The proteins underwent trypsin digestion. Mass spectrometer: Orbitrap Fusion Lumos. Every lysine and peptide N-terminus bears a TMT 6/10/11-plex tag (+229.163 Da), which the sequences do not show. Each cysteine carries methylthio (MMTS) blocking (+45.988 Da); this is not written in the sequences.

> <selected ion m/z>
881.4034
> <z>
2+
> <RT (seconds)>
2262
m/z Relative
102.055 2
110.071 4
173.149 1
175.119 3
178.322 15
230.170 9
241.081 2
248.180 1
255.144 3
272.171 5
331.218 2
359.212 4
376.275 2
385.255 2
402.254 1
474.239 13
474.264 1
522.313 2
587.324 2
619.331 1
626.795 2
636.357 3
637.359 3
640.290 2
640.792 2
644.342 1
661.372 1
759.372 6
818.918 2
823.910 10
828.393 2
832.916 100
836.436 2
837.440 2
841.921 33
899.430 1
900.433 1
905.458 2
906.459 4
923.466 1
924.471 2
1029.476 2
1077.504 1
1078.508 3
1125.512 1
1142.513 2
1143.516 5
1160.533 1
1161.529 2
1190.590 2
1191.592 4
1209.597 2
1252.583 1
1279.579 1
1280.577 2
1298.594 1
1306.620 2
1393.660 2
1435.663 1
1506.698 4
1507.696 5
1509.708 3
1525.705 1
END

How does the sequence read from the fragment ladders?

Charge 2+ and m/z 881.4034 put the neutral mass of the precursor at 1760.792 Da.

y series | from C-terminus | start H2O + H+ (19.018):
y1 175.119: +156.101 = R
y2 272.171: +97.052 = P
y3 385.255: +113.084 = L/I
y4 522.313: +137.058 = H
y5 636.357: +114.044 = N
y7 836.436: +200.079 = a gap, perhaps A + E
Delta mass, final y ion to intact peptide (MH+): 925.36 = an open gap

b fragments, read from the N-terminus, starting with one proton (1.007):
b1 359.212: +358.205 = E with the terminal +229.16
b2 474.239: +115.027 = D
b3 587.324: +113.085 = L/I
b4 644.342: +57.018 = G
b5 759.372: +115.030 = D

b 759.372 plus y 836.436 differs from the neutral mass plus two protons by 167.00 = S(+79.97)

Putting the steps together: EDLGDS[Phospho][200.079 Da]NHLPR. This is not a full sequence. L = Leu or Ile.

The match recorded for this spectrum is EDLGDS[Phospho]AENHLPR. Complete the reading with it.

200.079 = AE (calculated 200.080)
Whole peptide: calculated 1760.793 Da, measured 1760.792.

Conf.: confident
Fragment assignments: y1+ 175.12; y2+ 272.17; y3+ 385.26; y4+ 522.31; y5+ 636.36; y7+ 836.44; b1+ 359.21; b2+ 474.24; b3+ 587.32; b4+ 644.34; b5+ 759.37; y2-NH3+ 255.14; y5-NH3+ 619.33; y8-H3PO4+ 905.46; y10-H3PO4+ 1077.50; y11-H3PO4+ 1190.59; b6-H3PO4+ 828.39; b7-H3PO4+ 899.43; b9-H3PO4+ 1142.51; b10-H3PO4+ 1279.58; b10-H3PO4++ 640.29; a1+ 331.22; E immonium 102.06; H immonium 110.07; tag ion 230.17; b10-H3PO4++ isotope 640.79; y7+ isotope 837.44; b7-H3PO4+ isotope 900.43